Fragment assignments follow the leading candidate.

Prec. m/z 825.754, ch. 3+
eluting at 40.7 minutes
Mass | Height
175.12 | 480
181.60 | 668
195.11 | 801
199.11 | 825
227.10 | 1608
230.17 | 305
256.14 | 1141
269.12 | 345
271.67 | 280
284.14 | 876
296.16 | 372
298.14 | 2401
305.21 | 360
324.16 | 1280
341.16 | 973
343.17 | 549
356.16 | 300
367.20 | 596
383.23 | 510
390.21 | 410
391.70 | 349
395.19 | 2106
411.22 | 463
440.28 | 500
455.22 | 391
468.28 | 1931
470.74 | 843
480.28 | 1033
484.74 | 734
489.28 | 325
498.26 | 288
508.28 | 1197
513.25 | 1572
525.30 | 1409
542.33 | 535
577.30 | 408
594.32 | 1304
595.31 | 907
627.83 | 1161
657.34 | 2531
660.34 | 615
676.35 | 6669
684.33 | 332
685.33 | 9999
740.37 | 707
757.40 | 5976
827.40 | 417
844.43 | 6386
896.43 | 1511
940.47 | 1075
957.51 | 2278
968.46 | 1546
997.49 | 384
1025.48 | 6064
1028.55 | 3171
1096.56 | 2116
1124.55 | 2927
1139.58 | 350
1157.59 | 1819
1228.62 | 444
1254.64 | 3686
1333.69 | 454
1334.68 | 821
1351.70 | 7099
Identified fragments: [(175.12, "y1"), (195.11, "internal-PP"), (199.11, "internal-PE-CO"), (227.10, "internal-PE"), (256.14, "internal-PW-CO"), (269.12, "internal-PGN"), (284.14, "internal-PW"), (298.14, "internal-PEA"), (305.21, "whole tag"), (324.16, "internal-PPE"), (341.16, "internal-PWG"), (356.16, "internal-SPGN"), (390.21, "y3"), (395.19, "internal-PPEA"), (411.22, "internal-PEAI"), (440.28, "a1"), (468.28, "b1"), (489.28, "y4"), (498.26, "internal-PEAIS"), (508.28, "internal-PPEAI"), (525.30, "b2"), (595.31, "internal-PPEAIS"), (627.83, "y12^2"), (657.34, "a3"), (660.34, "y6"), (676.35, "y13^2"), (685.33, "b3"), (740.37, "y7-NH3"), (757.40, "y7"), (827.40, "y8-NH3"), (844.43, "y8"), (940.47, "a5"), (957.51, "y9"), (968.46, "b5"), (997.49, "a6"), (1025.48, "b6"), (1028.55, "y10"), (1096.56, "a7"), (1124.55, "b7"), (1139.58, "y11-H2O"), (1157.59, "y11"), (1254.64, "y12"), (1333.69, "y13-H2O"), (1334.68, "y13-NH3"), (1351.70, "y13")]
Best match: (tmtpro)-YGC(cam)PWGVPPEAISPGNVQSR
Posterior probability: 99%
Could also be: none
Mods: a TMTpro tag on the N-terminus and carbamidomethylation on C3 | Chemical formula: C104[13C]7H168N28[15N]2O32S | Calculated mass: 2474.2337 Da | Cleavages seen: 16 of 19 | Organism: Mus musculus | Observed mass: 2474.240 Da | Residues the ladder does not order: P4-W5, G15-N16, Q18-S19

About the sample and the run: Biological source: Mus musculus. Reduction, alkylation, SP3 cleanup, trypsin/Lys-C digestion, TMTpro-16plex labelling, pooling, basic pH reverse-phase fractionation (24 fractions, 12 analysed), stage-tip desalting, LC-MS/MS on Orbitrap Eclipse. Sample conditions: multiplex: pooled TMTpro-16plex channels of mixed experimental conditions. Proteins were proteolysed with trypsin. The peptide ions were fragmented by HCD; the mass spectrometer was Orbitrap Eclipse.